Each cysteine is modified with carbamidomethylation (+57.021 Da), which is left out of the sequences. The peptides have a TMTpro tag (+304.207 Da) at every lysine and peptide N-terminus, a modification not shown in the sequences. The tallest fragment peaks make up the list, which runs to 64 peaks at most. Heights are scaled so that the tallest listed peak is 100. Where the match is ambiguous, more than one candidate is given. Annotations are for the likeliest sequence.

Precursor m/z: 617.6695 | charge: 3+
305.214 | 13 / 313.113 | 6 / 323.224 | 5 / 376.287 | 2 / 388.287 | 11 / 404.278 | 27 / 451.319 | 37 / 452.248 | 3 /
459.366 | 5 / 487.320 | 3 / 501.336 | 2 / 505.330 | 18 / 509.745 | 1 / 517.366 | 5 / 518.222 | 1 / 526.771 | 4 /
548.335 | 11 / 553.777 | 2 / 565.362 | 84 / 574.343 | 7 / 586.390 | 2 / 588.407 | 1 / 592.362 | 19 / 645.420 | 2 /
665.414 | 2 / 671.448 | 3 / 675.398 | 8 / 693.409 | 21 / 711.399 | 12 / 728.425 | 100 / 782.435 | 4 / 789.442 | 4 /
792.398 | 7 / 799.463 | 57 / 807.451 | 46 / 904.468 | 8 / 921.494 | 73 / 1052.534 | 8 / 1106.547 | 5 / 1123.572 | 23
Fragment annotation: tag ion 305.214; a1 376.287; b1 404.278; y1 451.319; b2-H2O 487.320; b2 505.330; y2-NH3 548.335; y2 565.362; b3 592.362; a4 665.414; b4-H2O 675.398; b4 693.409; y3-NH3 711.399; y3 728.425; y4-NH3 782.435; b5-H2O 789.442; y4 799.463; b5 807.451; b6-NH3 904.468; b6 921.494; b7 1052.534; b8-NH3 1106.547; b8 1123.572
Sequence: VTSTNNMAYNK
Estimated probability: 0.99
Modified residues: only the fixed ones; Molecular formula: C67[13C]14H133N17[15N]4O25S; Theoretical neutral mass: 1849.9853 Da; Bond coverage: 10 of 10; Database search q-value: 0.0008; Neutral mass: 1849.987 Da

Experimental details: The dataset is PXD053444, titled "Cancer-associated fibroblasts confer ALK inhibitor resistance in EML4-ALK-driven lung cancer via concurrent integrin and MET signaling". The sample was prepared from Homo sapiens. Urea lysis, reduction/alkylation, Lys-C digestion, TMTpro 16-plex labelling, pooling, high-pH reversed-phase fractionation into 24 concatenated fractions; nanoLC C18 120-min gradient, Q Exactive HF-X, top-20 DDA. Recorded for this sample: run type: fraction series; extract: whole proteome (no phospho-enrichment); tmt channels: vehicle (DMSO) or ALK inhibitor (AL1), monoculture or coculture with fibroblasts, 4 replicates each; fraction: 18.